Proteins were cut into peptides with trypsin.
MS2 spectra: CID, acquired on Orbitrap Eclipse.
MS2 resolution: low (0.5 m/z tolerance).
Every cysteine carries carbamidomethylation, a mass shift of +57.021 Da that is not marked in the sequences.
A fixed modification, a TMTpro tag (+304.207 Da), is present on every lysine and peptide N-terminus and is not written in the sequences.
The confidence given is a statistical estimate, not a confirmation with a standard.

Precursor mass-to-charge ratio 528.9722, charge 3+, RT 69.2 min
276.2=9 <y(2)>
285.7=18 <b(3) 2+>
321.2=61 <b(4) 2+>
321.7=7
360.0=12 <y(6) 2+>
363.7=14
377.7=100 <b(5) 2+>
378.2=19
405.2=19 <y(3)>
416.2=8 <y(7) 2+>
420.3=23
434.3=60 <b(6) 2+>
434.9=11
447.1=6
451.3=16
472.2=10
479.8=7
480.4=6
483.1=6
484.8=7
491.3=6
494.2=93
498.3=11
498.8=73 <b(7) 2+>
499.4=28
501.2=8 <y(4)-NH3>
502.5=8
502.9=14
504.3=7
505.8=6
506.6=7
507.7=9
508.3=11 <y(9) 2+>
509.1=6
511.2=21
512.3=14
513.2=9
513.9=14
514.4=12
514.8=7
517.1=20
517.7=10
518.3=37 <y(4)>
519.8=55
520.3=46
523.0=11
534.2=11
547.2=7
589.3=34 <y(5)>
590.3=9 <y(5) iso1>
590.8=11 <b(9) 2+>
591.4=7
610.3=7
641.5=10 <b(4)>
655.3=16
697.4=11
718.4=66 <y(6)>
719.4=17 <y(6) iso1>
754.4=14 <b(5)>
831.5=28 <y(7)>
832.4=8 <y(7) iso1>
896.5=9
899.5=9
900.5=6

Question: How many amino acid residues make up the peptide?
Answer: Residues: 12.

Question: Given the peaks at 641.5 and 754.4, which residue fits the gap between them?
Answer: The two peaks differ by 112.9; this matches leucine or isoleucine (L/I), residue mass 113.1.

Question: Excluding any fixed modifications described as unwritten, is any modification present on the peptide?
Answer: No reportable modification.

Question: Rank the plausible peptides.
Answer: HGAALIEAIETR (prob. 99%)

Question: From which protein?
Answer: RNA polymerase-binding transcription factor CarD (KY5_3734c, A0A291QAU8), residues 14 to 25; number of other genes with the same peptide: 1.

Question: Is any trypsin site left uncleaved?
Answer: Missed cleavages: none.

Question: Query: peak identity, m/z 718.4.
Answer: The annotation at m/z 718.4 is y(6), which stands for the last 6 residues (EAIETR), charge 1+.

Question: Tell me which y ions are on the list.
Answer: y2, y3, y4, y5, y6, y7 and y9.